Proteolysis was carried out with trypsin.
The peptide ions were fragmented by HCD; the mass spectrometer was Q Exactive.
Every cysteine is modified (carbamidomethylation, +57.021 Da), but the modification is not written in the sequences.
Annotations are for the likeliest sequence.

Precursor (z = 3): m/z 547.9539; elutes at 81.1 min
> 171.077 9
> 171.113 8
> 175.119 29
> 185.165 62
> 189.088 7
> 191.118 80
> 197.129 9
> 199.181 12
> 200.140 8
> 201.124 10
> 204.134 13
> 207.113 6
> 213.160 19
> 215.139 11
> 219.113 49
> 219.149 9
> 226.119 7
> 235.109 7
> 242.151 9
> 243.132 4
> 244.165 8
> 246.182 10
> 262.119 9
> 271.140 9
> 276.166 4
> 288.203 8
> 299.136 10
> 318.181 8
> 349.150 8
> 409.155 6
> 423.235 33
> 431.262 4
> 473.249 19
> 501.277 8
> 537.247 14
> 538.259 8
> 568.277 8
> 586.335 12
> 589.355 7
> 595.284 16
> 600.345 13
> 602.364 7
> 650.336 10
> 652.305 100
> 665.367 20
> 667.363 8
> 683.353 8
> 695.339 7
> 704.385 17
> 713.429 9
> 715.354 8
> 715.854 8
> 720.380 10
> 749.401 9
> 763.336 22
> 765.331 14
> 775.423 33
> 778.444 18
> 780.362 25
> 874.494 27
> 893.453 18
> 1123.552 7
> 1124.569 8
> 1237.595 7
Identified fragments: y1 = 175.119; y2 = 276.166; y3 = 423.235; y4 = 538.259; y5 = 595.284; y6 = 652.305; y7 = 780.362; y8 = 893.453; y12^2 = 715.354; b2 = 213.160; b5 = 602.364; b6 = 749.401; y7-NH3 = 763.336; y10-CH4SO = 1123.552; y11-CH4SO = 1237.595; y12-CH4SO^2 = 683.353; b4-H2O^2 = 219.149; a2 = 185.165; internal NFM(ox) = 409.155; internal KNFM(ox) = 537.247; y12^2 isotope = 715.854
Proposed sequence: VIKNFM(ox)IQGGDFTR
Probability correct: 99%
PTMs: oxidation on M6; Chemical formula: C73H116N20O21S; Explained intensity: 42%; Cleavages seen: 10 of 13; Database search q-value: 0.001